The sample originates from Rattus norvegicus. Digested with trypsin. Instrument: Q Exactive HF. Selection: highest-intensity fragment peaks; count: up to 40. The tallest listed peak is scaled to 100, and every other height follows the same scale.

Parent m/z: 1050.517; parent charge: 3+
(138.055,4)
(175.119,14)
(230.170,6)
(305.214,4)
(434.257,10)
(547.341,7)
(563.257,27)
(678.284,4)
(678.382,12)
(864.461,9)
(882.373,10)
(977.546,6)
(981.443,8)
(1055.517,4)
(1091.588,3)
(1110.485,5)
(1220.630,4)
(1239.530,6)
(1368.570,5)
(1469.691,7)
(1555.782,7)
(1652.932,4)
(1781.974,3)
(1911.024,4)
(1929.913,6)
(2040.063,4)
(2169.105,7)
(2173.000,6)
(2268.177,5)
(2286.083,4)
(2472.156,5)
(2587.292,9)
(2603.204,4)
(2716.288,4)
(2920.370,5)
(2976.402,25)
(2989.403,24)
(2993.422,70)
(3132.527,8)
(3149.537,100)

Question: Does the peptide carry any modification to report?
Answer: Yes, it carries a TMTpro tag on the N-terminus and a TMTpro tag on K8.

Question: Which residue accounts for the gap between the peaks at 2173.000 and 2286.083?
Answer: The separation is 113.083, consistent with leucine or isoleucine (L/I) at residue mass 113.084.

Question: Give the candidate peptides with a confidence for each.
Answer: (tmtpro)-ELMWLNEK(tmtpro)EEEEVGFDWSDR - very high, 99%

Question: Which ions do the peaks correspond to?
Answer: 175.119 -> y1, 305.214 -> whole tag, 434.257 -> b1, 547.341 -> b2, 563.257 -> y4, 678.284 -> y5, 678.382 -> b3, 864.461 -> b4, 882.373 -> y7, 977.546 -> b5, 981.443 -> y8, 1091.588 -> b6, 1110.485 -> y9, 1220.630 -> b7, 1239.530 -> y10, 1368.570 -> y11, 1652.932 -> b8, 1781.974 -> b9, 1911.024 -> b10, 1929.913 -> y13, 2040.063 -> b11, 2169.105 -> b12, 2173.000 -> y15, 2268.177 -> b13, 2286.083 -> y16, 2472.156 -> y17, 2587.292 -> b16, 2603.204 -> y18, 2716.288 -> y19, 3149.537 -> precursor